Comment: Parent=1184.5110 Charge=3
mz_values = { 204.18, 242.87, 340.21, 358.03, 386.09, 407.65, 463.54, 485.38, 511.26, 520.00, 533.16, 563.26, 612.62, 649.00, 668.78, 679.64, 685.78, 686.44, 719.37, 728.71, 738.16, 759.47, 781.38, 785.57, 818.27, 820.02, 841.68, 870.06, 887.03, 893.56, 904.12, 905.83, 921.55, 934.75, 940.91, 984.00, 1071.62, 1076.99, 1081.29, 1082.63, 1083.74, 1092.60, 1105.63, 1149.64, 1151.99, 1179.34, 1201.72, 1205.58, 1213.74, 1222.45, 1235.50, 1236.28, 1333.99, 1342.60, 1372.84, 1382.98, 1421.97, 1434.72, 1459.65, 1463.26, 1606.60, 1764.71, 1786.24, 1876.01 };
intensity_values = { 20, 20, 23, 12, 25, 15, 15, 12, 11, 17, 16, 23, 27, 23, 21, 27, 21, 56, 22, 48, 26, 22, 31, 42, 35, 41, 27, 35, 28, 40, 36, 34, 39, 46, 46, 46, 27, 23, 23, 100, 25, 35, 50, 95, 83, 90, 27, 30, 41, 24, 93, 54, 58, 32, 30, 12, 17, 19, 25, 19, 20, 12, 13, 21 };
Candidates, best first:
1) AERPEKDSETSSEDDSDSEDEMPVTVNTPQAR [90%]
Modified residues: none | Formula: C140H223N41O65S | Calculated monoisotopic mass: 3550.5125 Da | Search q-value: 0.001 | Protein: Treacle protein (Tcof1, O08784) | Residues: 337-368 | Measured neutral mass: 3550.511 Da | Stretches of unproven order: A1-D14, S16-D20, P23-V24, N27-R32
Matched peaks: 686.44 y(6), 785.57 y(7), 1082.63 y(10), 1213.74 y(11), 1342.60 y(12), 1876.01 y(17), 781.38 b(14)++, 1105.63 b(20)++, 1235.50 b(22)++, 1333.99 b(24)++, 340.21 b(3)-NH3, 1083.74 y(10) M+1

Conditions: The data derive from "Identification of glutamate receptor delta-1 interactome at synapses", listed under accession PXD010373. Sample origin: Mus musculus. The proteins had been digested by trypsin. Fragment spectra were generated by HCD and measured on Orbitrap Fusion Lumos. Low-resolution MS/MS; allow 0.5 m/z on fragment masses.